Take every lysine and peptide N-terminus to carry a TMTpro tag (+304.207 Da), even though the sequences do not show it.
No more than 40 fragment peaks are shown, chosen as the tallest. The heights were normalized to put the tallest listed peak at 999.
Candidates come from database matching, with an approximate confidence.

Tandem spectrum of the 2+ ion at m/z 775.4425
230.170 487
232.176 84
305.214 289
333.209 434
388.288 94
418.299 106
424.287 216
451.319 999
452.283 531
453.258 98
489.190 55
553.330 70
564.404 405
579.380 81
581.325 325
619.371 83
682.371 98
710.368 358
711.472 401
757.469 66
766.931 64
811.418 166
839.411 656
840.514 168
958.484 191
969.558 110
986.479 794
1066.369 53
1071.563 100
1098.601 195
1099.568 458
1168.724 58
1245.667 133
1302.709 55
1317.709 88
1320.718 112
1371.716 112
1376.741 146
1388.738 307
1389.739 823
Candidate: FEEEFIK
Posterior probability: 0.99
Lower-ranked matches: nothing close
PTMs: only the fixed ones | Chemical formula: C61[13C]14H114N10[15N]4O20 | Cleavages seen: 6 of 6 | From protein: Sorting nexin-9 (Snx9, Q91VH2) | Protein positions: 319-325 | Order not shown by the fragments: none
Interpreted peaks:
tag ion	305.21
a1	424.29
y1	451.32
b1	452.28
a2	553.33
y2	564.40
b2	581.33
a3	682.37
b3	710.37
y3	711.47
prec-NH3(2+)	766.93
a4	811.42
b4	839.41
y4	840.51
a5	958.48
y5	969.56
b5	986.48
a6	1071.56
y6	1098.60
b6	1099.57

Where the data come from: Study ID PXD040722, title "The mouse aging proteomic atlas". Derived from Mus musculus. Experimental condition: strain: C57BL/6J; genotype: wild type; mixed in run: ages 6, 15, 24 and 30 months. Proteolytic enzyme: trypsin. Acquired on Orbitrap Fusion Lumos.